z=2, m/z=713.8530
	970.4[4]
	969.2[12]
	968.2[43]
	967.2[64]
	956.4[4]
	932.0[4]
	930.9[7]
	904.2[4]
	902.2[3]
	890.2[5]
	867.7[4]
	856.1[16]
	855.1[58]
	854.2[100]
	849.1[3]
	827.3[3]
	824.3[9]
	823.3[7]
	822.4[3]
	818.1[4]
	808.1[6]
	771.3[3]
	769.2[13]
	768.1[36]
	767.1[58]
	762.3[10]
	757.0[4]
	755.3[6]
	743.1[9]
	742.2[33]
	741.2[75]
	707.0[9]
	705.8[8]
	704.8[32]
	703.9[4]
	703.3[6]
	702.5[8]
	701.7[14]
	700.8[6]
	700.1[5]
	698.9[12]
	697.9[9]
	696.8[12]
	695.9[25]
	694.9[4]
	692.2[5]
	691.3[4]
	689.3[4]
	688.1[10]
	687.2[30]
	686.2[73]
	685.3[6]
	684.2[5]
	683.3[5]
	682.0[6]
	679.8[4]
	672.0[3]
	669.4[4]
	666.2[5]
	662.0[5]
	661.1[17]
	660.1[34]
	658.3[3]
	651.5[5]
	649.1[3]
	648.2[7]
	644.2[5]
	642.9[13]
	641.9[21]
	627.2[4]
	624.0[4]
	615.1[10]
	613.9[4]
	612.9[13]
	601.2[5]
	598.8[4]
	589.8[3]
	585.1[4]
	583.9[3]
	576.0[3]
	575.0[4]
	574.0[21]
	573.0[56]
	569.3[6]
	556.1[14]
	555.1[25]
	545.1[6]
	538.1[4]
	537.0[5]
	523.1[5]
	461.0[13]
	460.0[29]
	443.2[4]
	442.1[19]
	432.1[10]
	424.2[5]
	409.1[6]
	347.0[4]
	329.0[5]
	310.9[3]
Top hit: DSSGILSPFNFSR
Match confidence: 99%
Monoisotopic mass: 1425.6888 Da; Mass error: +1.8 ppm; Cleavages seen: 6 of 12; Neutral mass: 1425.691 Da
Annotated peaks: 329.0: b4-H2O; 347.0: b4; 409.1: y3; 432.1: a5; 442.1: b5-H2O; 443.2: b5-H2O iso1; 460.0: b5; 523.1: y4; 555.1: b6-H2O; 573.0: b6; 574.0: b6 iso1; 660.1: b7; 661.1: b7 iso1; 704.8: precursor-H2O 2+; 767.1: y6; 768.1: y6 iso1; 854.2: y7; 855.1: y7 iso1; 904.2: b9; 967.2: y8; 968.2: y8 iso1

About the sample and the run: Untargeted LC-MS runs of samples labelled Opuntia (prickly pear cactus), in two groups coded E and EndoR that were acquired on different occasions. The peptides come from proteins digested with trypsin. Peptides were fragmented with CID. Low-resolution MS/MS; allow 0.5 m/z on fragment masses.